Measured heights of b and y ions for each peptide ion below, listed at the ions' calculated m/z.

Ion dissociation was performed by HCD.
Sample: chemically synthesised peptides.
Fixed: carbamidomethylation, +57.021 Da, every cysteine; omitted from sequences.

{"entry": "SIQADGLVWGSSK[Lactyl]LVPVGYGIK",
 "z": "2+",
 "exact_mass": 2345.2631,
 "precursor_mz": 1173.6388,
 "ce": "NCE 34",
 "ms2": [[147.113,4,"y1"],[201.123,5,"b2"],[260.197,1,"y2"],[317.218,8,"y3"],[329.182,11,"b3"],[400.219,3,"b4"],[480.282,5,"y4"],[515.246,1,"b5"],[537.303,19,"y5"],[572.267,4,"b6"],[636.372,3,"y6"],[685.352,6,"b7"],[733.424,100,"y7"],[784.420,3,"b8"],[832.493,13,"y8"],[945.577,5,"y9"],[970.499,2,"b9"],[1027.521,1,"b10"],[1145.693,3,"y10"],[1232.725,4,"y11"],[1319.757,3,"y12"],[1376.778,12,"y13"],[1562.858,13,"y14"],[1613.853,1,"b15"],[1661.926,3,"y15"]]}

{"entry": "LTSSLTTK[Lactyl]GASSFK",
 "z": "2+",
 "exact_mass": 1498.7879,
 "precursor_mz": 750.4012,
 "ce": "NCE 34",
 "ms2": [[147.113,13,"y1"],[215.139,31,"b2"],[294.181,8,"y2"],[302.171,6,"b3"],[381.213,12,"y3"],[389.203,10,"b4"],[468.245,22,"y4"],[499.761,2,"y9^2+"],[539.282,7,"y5"],[556.303,2,"y10^2+"],[596.304,47,"y6"],[796.420,31,"y7"],[897.468,45,"y8"],[998.515,100,"y9"],[1111.599,21,"y10"],[1198.631,21,"y11"],[1285.663,44,"y12"],[1386.711,7,"y13"]]}

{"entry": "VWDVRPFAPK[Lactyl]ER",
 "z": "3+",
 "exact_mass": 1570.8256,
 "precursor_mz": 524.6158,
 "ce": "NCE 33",
 "ms2": [[175.119,10,"y1"],[286.155,5,"b2"],[301.169,3,"y4^2+"],[304.162,2,"y2"],[336.687,1,"y5^2+"],[401.182,2,"b3"],[458.748,3,"y7^2+"],[486.259,5,"b8^2+"],[504.278,1,"y3"],[536.799,4,"y8^2+"],[586.333,100,"y9^2+"],[601.330,11,"y4"],[643.846,81,"y10^2+"],[672.367,3,"y5"],[736.886,56,"y11^2+"],[819.436,2,"y6"],[900.473,1,"b7"],[916.489,24,"y7"],[971.510,1,"b8"]]}

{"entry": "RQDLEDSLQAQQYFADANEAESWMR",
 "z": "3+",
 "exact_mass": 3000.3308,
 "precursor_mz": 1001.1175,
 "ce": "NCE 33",
 "ms2": [[175.119,100,"y1"],[306.159,16,"y2"],[400.194,16,"b3"],[513.278,17,"b4"],[579.271,34,"y4"],[642.321,26,"b5"],[708.313,17,"y5"],[757.348,30,"b6"],[844.380,32,"b7"],[957.464,40,"b8"],[1022.436,32,"y8"],[1085.522,55,"b9"],[1093.473,37,"y9"],[1156.559,41,"b10"],[1208.500,44,"y10"],[1279.537,50,"y11"],[1284.618,22,"b11"],[1412.676,14,"b12"],[1426.606,22,"y12"],[1589.669,24,"y13"]]}